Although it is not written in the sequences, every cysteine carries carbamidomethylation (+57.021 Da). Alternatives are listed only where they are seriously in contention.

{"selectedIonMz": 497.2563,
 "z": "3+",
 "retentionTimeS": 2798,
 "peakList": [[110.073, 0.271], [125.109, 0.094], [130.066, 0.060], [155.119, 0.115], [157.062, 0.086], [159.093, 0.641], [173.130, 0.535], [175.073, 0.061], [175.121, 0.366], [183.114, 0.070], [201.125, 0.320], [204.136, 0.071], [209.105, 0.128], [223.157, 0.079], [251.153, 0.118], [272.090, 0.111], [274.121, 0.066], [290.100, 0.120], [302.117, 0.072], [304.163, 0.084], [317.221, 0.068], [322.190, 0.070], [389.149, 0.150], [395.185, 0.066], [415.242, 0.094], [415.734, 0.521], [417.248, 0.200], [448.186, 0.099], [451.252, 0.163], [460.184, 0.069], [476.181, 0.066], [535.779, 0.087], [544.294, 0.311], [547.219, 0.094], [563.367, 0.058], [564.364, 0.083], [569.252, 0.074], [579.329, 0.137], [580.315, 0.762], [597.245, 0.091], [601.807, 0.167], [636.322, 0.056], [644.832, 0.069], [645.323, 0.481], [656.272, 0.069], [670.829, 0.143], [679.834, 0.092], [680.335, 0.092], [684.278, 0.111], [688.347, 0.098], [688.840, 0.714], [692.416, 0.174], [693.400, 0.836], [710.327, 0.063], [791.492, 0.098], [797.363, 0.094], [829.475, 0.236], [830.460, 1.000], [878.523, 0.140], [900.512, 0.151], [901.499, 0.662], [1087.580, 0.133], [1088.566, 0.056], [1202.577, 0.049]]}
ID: LSSDWAHLYLQ(deam)R (prob. 0.99)
Mods: deamidation on Q11 | Chemical formula: C68H100N18O20 | Monoisotopic mass: 1488.7361 Da | Cleavages seen: 11 of 11 | Source protein: Disintegrin and metalloproteinase domain-containing protein 30 (ADAM30, Q9UKF2) | Location: 288-299 | Protein's organism: Homo sapiens | Residues whose order the peaks leave open: none
Fragment assignments:
y6 830.46
y5 693.40
y4 580.32
y11(2+) 688.84
y7 901.50
immonium W 159.09
a2 173.13
y6(2+) 415.73
y10(2+) 645.32
y1 175.12
b2 201.13
y8(2+) 544.29
immonium H 110.07
y3 417.25
y9(2+) 601.81
y7(2+) 451.25
int. SDW 389.15
y8 1087.58
int. AH 209.11
int. SSD 290.10
int. HL 251.15
int. SSD-H2O 272.09
b7 797.36
y11-H2O(2+) isotope 680.34
y11-H2O(2+) 679.83
y8-NH3(2+) 535.78
int. SS-H2O 157.06
y2 304.16
int. HL-CO 223.16
int. DW 302.12
int. AHL 322.19
b2-H2O 183.11
int. SDWA 460.18
int. DW-CO 274.12
int. SSDW 476.18
int. WAH 395.19
int. SS 175.07
y10-H2O(2+) 636.32

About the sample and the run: This sample is of Homo sapiens origin. The proteins underwent trypsin digestion. Fragment ions were generated by HCD.